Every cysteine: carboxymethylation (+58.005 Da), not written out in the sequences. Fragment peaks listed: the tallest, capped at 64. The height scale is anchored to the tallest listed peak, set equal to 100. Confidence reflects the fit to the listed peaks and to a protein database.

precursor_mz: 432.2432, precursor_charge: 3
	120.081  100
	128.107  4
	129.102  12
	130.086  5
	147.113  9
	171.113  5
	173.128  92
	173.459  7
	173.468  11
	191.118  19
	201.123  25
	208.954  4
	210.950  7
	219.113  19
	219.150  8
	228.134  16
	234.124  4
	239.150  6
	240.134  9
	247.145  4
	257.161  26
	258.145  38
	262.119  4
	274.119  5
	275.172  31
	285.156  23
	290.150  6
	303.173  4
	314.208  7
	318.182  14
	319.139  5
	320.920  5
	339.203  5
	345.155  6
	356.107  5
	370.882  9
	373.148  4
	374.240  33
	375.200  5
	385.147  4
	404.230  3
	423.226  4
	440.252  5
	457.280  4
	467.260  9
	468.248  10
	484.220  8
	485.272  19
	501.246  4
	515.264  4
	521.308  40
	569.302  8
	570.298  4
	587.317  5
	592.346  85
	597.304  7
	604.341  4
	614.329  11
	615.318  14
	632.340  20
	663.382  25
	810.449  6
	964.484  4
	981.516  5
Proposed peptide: TVLGNFAAFVQK
Confidence: confident
Mods: none
Elemental formula: C61H95N15O16
Theoretical neutral mass: 1293.7081 Da
Cleavages seen: 9 of 11
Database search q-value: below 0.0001
Observed mass: 1293.708 Da
Residues whose order the peaks leave open: T1-V2, G4-N5
Ion assignments: 120.081 -> imm F | 173.128 -> a2 | 592.346 -> y5 | 521.308 -> y4 | 258.145 -> y2-NH3 | 374.240 -> y3 | 275.172 -> y2 | 257.161 -> y2-H2O | 663.382 -> y6 | 201.123 -> b2 | 285.156 -> internal LGN | 632.340 -> b6 | 191.118 -> internal FA-CO | 219.113 -> internal FA | 485.272 -> b5 | 228.134 -> internal VQ | 615.318 -> b6-NH3 | 318.182 -> internal AFV | 129.102 -> y1-H2O | 614.329 -> b6-H2O | 468.248 -> b5-NH3 | 147.113 -> y1 | 467.260 -> b5-H2O | 219.150 -> internal FV-CO | 314.208 -> b3 | 810.449 -> y7 | 290.150 -> internal FAA | 375.200 -> internal FVQ | 171.113 -> internal LG | 130.086 -> y1-NH3 | 981.516 -> y9 | 319.139 -> internal GNF | 247.145 -> internal FV | 234.124 -> internal NF-CO | 964.484 -> y9-NH3 | 457.280 -> a5 | 604.341 -> a6 | 262.119 -> internal NF

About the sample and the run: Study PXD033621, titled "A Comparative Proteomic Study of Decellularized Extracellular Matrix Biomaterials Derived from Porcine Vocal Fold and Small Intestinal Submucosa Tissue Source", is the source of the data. The sample originates from Sus scrofa. Conditions of this sample: material: vocal fold; treatment: native (not decellularized). Digestion: trypsin. Instrument: Orbitrap Fusion.